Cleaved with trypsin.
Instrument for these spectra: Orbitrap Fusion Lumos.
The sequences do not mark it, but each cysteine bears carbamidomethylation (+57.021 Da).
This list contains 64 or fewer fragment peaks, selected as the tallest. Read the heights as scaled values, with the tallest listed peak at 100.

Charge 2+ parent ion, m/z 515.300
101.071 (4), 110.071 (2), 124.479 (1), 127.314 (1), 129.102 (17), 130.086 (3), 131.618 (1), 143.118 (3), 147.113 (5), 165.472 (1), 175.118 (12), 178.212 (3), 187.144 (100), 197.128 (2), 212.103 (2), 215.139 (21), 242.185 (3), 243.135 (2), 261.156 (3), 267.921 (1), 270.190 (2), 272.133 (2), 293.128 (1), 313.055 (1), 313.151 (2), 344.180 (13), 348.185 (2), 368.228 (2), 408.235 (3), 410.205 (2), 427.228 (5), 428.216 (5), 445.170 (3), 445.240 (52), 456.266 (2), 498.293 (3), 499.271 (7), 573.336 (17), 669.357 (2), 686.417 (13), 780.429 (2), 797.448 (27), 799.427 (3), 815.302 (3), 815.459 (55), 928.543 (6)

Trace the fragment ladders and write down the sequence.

The precursor m/z of 515.300 at charge 2+ translates to a neutral mass of 1028.585 Da.

The y series is read from the C-terminus and starts from water plus a proton (19.018):
y1 147.113: +128.095 = K
y2 261.156: +114.043 = N
y3 348.185: +87.029 = S
y4 445.240: +97.055 = P
y5 573.336: +128.096 = K
y6 686.417: +113.081 = L/I
y7 815.459: +129.042 = E
y8 928.543: +113.084 = L/I
MH+ minus the last y ion: 101.05 = T

b ladder as read from the N-terminus, with a proton (1.007) as the base:
b2 215.139: +214.132 = possibly L/I + T (order not shown)
b3 344.180: +129.041 = E

Match: TIEIKPSNK, calculated mass 1028.587 Da. The ladders do not distinguish L from I.

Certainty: firm, 99%
Interpreted peaks:
mz,ion
147.113,y1
261.156,y2
348.185,y3
445.240,y4
573.336,y5
686.417,y6
815.459,y7
408.235,y7²⁺
928.543,y8
215.139,b2
344.180,b3
129.102,y1-H2O
130.086,y1-NH3
427.228,y4-H2O
428.216,y4-NH3
797.448,y7-H2O
456.266,y8-NH3²⁺
197.128,b2-H2O
187.144,a2
242.185,IK internal
243.135,IE internal